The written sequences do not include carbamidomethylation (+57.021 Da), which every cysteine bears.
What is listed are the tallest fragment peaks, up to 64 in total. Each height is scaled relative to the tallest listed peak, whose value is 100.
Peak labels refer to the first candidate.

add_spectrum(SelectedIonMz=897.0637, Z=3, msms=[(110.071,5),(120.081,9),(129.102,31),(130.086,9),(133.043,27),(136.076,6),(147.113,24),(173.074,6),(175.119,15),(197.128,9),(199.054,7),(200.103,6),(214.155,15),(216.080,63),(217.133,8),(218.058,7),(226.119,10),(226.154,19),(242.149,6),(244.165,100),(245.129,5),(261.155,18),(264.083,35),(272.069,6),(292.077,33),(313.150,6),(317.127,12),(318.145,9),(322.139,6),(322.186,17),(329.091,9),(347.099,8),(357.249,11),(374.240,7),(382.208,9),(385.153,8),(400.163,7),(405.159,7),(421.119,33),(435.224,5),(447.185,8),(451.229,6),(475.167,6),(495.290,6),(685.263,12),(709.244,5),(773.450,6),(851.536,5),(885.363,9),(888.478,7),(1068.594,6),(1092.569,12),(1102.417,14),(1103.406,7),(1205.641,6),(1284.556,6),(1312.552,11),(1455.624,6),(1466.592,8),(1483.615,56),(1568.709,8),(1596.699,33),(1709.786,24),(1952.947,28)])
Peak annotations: y2 = 244.165; a2 = 264.083; b3 = 421.119; b2 = 292.077; y1-H2O = 129.102; y17 = 1952.947; a1 = 133.043; y1 = 147.113; y2-H2O = 226.154; int CGV = 317.127; y3 = 357.249; imm. F = 120.081; int ECG-H2O = 329.091; int PLGN = 382.208; y1-NH3 = 130.086; int ECG = 347.099; int PFC = 405.159; y10 = 1068.594; y11 = 1205.641; int PLGNI = 495.290; imm. H = 110.071; y8 = 851.536
Peptide matches:
* CMECGVPFCQSQHGCPLGNIIPK (fairly confident, 90%)
Elemental formula: C112H177N33O34S5 | Error: -1.7 ppm | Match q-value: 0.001 | Precursor neutral mass: 2688.169 Da

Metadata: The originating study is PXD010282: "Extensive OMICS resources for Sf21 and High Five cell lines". The study's record names Spodoptera frugiperda and Trichoplusia ni. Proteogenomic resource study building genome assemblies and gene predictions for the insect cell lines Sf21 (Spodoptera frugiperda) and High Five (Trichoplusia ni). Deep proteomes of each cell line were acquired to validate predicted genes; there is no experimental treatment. The sample: strain: Sf21; material: cells; extract: tryptic peptides, high pH reversed-phase prefractionated; method: MaxQuant Andromeda peak list, HCD FTMS. The protein sample was treated with trypsin for digestion. Fragments with a clear isotope pattern were recalculated as singly charged ions.